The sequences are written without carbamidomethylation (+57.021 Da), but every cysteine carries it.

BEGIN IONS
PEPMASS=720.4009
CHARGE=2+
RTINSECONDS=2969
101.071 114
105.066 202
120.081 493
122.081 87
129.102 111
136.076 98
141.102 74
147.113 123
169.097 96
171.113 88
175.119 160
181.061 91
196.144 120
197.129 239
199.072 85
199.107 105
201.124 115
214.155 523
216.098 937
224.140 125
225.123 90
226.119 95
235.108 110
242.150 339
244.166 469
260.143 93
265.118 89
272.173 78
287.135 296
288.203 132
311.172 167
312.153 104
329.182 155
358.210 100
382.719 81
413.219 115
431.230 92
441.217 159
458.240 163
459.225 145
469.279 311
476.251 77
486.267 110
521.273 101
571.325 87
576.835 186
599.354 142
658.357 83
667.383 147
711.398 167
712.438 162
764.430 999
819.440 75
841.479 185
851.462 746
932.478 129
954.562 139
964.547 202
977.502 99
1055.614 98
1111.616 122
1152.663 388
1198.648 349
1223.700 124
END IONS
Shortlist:
1. QLSFISPPTPQPK, probability 0.99
Modified residues: none | Monoisotopic mass: 1438.7820 Da | Error: +3.6 ppm | Share of listed intensity explained: 58% | Bonds covered: 9 of 12 | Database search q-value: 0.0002 | Observed mass: 1438.787 Da
Peak assignments: y1 (147.113), y2 (244.166), y4 (469.279), y6 (667.383), y7 (764.430), y7++ (382.719), y8 (851.462), y9 (964.547), y10 (1111.616), y11 (1198.648), b2 (242.150), b3 (329.182), b4 (476.251), y1-H2O (129.102), b2-H2O (224.140), b2-NH3 (225.123), b3-H2O (311.172), b3-NH3 (312.153), b4-H2O (458.240), b4-NH3 (459.225), b5-H2O (571.325), b6-H2O (658.357), a1 (101.071), a2 (214.155), precursor-H2O++ (711.398), internal-PT-CO (171.113), internal-PT (199.107), internal-LS (201.124), internal-PQ (226.119), internal-SF (235.108), internal-PPTPQ (521.273), imm F (120.081)

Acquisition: Source organism: Homo sapiens. Proteolytic enzyme: trypsin. Spectra were acquired by HCD fragmentation; the instrument was Q Exactive HF.